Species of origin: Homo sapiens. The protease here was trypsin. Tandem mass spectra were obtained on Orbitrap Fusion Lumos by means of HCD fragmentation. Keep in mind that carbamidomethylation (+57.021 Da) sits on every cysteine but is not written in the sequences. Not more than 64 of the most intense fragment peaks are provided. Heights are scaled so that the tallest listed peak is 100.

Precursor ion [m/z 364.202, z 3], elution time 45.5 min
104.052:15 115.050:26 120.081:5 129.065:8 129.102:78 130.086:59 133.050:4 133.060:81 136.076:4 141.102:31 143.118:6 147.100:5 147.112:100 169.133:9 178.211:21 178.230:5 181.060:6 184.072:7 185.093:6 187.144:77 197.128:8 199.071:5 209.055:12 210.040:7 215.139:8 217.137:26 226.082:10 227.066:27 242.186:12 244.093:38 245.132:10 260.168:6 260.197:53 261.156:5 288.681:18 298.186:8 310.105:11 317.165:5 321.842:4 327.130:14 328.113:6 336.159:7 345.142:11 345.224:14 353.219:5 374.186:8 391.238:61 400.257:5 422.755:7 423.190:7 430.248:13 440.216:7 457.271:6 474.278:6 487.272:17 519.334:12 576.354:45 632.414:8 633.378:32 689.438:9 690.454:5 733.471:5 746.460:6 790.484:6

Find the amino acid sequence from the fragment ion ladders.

The precursor ion (m/z 364.202, charge 3+) has a neutral mass of 1089.584 Da.

The y-ion series, read from the C-terminus, with a start of 19.018 (water plus a proton):
y1 147.112: +128.094 = K
y2 260.197: +113.085 = L/I
y3 391.238: +131.041 = M
y(n) 633.378: +242.140 = a gap that could be E + L/I, or K + N
y(n) 746.460: +113.082 = L/I
What is left from the last y ion to MH+: 344.13 = a gap, not read here

b series, N-terminal residue first, counted from a proton (1.007):
b2 244.093: +243.086 = a gap that could be D + Q, or E + N, or G + W
b3 345.142: +101.049 = T

These steps get as far as (243.086 Da)TL(242.140 Da)MLK, leaving the gaps open. L stands for leucine or isoleucine, which have the same mass.

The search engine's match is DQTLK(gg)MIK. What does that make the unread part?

DQ accounts for the 243.086 gap (calc. 243.086).
K(gg) accounts for the 242.140 gap (calc. 242.138).
Whole peptide: calculated 1089.585 Da, measured 1089.584.

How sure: secure, 99%
Fragment ions:
m/z 104.052: immonium M
m/z 129.102: y1-H2O
m/z 130.086: y1-NH3
m/z 147.112: y1
m/z 226.082: b2-H2O
m/z 227.066: b2-NH3
m/z 242.186: y2-H2O
m/z 244.093: b2
m/z 260.197: y2
m/z 327.130: b3-H2O
m/z 328.113: b3-NH3
m/z 345.142: b3
m/z 391.238: y3
m/z 440.216: b4-H2O
m/z 487.272: internal-LK(gg)M
m/z 633.378: y4
m/z 746.460: y5